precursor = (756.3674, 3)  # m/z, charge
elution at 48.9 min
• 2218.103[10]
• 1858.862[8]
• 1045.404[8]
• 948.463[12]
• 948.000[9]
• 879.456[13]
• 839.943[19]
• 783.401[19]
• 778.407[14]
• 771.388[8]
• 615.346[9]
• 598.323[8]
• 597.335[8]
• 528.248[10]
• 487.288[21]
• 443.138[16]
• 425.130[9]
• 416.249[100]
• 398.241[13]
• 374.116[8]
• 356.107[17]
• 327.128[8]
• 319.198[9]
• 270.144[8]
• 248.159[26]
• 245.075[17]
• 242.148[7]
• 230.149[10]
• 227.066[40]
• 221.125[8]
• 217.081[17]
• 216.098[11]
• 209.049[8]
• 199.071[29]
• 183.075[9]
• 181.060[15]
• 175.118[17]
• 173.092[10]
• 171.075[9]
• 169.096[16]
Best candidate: EDESQLNRPATFTYQAPATK
Match confidence: 0.99
Modifications: none
Elemental formula: C98H151N27O35
Intensity explained: 71%
Protein match: Uncharacterized protein (NITMOv2_4834, A0A0K2GKQ2)
Location: 458-477
Species: Nitrospira moscoviensis
Measured neutral mass: 2266.080 Da
Residues the ladder does not order: E1-D2, S4-Q5, N7-F12, T19-K20
Assignments: y2 at 248.159 | y3 at 319.198 | y4 at 416.249 | y5 at 487.288 | y6 at 615.346 | y7 at 778.407 | y8 at 879.456 | y14++ at 783.401 | y15++ at 839.943 | b2 at 245.075 | b3 at 374.116 | y2-H2O at 230.149 | y4-H2O at 398.241 | y6-H2O at 597.335 | y6-NH3 at 598.323 | b2-H2O at 227.066 | b3-H2O at 356.107 | b4-H2O at 443.138 | a2 at 217.081 | internal PA at 169.096 | internal AT at 173.092 | internal SQ at 216.098 | internal QL at 242.148 | internal PAT at 270.144

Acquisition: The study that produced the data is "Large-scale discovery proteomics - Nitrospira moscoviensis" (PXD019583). The analysed material came from Nitrospira moscoviensis. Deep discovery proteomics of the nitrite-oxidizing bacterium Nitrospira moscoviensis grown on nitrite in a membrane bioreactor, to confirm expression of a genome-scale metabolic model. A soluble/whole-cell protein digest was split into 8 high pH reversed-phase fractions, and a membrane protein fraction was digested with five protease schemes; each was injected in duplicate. Sample details: run type: fraction series; strain: M-1; genome: NZ_CP011801.1; material: cells; medium: NOB mineral salts medium with nitrite; setting: membrane bioreactor, steady state; extract: soluble protein fraction, high pH reversed-phase fractionated; fraction: high pH fraction 3. The sample was digested using trypsin. These spectra were measured on Q Exactive.